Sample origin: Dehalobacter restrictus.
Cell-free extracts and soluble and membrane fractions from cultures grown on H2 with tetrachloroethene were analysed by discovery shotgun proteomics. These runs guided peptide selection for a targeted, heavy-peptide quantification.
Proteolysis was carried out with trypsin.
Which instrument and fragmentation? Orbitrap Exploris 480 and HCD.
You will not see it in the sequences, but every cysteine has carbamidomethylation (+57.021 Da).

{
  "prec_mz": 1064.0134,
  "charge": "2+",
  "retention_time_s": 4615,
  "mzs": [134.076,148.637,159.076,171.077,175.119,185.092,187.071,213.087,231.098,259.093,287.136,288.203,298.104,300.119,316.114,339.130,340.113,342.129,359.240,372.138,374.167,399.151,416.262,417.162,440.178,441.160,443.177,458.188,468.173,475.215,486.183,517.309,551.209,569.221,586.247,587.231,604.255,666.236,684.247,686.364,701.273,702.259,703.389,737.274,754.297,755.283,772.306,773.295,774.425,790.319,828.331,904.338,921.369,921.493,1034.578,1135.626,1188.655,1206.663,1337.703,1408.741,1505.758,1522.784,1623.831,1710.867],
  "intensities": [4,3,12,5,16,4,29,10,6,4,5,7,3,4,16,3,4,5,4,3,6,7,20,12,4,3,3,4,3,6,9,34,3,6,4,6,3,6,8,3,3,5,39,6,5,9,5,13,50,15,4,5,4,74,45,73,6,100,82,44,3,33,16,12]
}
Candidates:
1) GEETSTNAMATLFAWTGALR: 99%
Modifications: none | Formula: C92H143N25O31S | Calculated monoisotopic mass: 2126.0103 Da | Cleavages seen: 18 of 19 | Source protein: Isocitrate dehydrogenase [NADP] (GQ588_09790, A0A857DJC6) | Position in protein: 319-338 | Species: Dehalobacter restrictus | Measured neutral mass: 2126.012 Da | Order not fixed by the main ion series: G1-E2
Ions assigned: a2 = 159.076, y1 = 175.119, b2 = 187.071, int ET-H2O = 213.087, int ET = 231.098, int EE = 259.093, int TNA = 287.136, y2 = 288.203, b3-H2O = 298.104, b3 = 316.114, y3 = 359.240, int STNA = 374.167, b4-H2O = 399.151, y4 = 416.262, b4 = 417.162, b5-H2O = 486.183, y5 = 517.309, b6-H2O = 587.231, y6-NH3 = 686.364, b7-H2O = 701.273, b7-NH3 = 702.259, y6 = 703.389, b8-H2O = 772.306, b8-NH3 = 773.295, y7 = 774.425, b8 = 790.319, b9-NH3 = 904.338, b9 = 921.369, y8 = 921.493, y9 = 1034.578, y10 = 1135.626, y11-H2O = 1188.655, y11 = 1206.663, y12 = 1337.703, y13 = 1408.741, y14-NH3 = 1505.758, y14 = 1522.784, y15 = 1623.831, y16 = 1710.867